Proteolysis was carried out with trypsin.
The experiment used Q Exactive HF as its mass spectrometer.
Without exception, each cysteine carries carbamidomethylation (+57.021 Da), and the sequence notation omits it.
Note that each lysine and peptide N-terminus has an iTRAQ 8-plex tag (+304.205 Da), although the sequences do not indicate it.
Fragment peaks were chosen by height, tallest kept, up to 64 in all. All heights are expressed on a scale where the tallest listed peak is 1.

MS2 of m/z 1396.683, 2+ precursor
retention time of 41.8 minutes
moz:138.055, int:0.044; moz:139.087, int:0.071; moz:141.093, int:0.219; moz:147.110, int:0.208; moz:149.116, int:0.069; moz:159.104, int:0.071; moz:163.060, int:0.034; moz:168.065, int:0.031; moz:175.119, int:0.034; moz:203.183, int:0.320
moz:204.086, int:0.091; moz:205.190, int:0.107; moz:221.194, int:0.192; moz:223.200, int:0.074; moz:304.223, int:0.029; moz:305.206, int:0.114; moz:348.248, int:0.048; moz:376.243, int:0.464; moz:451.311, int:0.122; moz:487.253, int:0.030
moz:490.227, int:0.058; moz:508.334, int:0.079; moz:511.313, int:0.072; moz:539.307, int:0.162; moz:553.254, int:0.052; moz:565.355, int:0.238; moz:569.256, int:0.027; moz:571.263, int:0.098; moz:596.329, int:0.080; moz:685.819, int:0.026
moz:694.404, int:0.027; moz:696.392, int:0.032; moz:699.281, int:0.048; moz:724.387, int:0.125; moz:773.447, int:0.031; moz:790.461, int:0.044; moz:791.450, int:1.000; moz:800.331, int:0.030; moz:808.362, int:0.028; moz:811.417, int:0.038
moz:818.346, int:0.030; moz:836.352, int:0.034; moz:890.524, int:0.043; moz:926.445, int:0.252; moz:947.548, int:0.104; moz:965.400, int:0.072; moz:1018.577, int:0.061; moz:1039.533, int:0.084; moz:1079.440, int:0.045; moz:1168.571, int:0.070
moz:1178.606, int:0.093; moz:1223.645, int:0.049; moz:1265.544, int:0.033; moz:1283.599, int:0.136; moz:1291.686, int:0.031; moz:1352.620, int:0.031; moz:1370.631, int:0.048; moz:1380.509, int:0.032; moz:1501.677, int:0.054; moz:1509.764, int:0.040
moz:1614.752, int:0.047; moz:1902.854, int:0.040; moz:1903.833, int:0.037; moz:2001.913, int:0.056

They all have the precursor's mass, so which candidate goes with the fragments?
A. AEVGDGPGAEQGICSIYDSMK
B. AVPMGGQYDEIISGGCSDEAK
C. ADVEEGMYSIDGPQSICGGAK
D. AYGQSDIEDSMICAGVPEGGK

Which one? D, AYGQSDIEDSMICAGVPEGGK.

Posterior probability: 99%
Assigned peaks: 348.248 is a1, 376.243 is b1, 451.311 is y1, 508.334 is y2, 511.313 is a2, 539.307 is b2, 565.355 is y3, 596.329 is b3, 694.404 is y4, 696.392 is a4, 724.387 is b4, 773.447 is y5-H2O, 791.450 is y5, 811.417 is b5, 890.524 is y6, 926.445 is b6, 947.548 is y7, 1018.577 is y8, 1039.533 is b7, 1168.571 is b8, 1178.606 is y9, 1283.599 is b9, 1291.686 is y10, 1352.620 is b10-H2O, 1370.631 is b10, 1501.677 is b11, 1509.764 is y12, 1614.752 is b12, 1902.854 is b15, 2001.913 is b16